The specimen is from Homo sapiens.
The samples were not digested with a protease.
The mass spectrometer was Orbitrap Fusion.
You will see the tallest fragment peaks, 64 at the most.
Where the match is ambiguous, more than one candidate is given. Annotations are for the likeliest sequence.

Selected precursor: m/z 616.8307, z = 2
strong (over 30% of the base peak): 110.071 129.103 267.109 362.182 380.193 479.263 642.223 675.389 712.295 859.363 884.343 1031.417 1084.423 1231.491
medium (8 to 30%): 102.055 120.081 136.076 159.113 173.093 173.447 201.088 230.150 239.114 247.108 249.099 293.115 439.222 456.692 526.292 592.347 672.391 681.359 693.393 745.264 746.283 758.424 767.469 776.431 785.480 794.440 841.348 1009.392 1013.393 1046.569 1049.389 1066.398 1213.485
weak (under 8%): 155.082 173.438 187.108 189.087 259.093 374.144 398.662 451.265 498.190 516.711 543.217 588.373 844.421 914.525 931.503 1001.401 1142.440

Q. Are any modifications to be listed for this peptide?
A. Negative.

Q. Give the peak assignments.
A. y3 +KEY at 439.222, b2 +HE at 267.109, b3 +L at 380.193, b4 +V at 479.263, b5 +L at 592.347, b6 +T at 693.393, b7 +T at 794.440, b9++ +KE at 526.292, y2-H2O at 293.115, b2-H2O at 249.099, b3-H2O at 362.182, b6-H2O at 675.389, b7-H2O at 776.431, a2 at 239.114, a4 at 451.265, E immonium at 102.055, H immonium at 110.071, Y immonium at 136.076

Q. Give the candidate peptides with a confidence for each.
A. HELVLTTKEY (confident)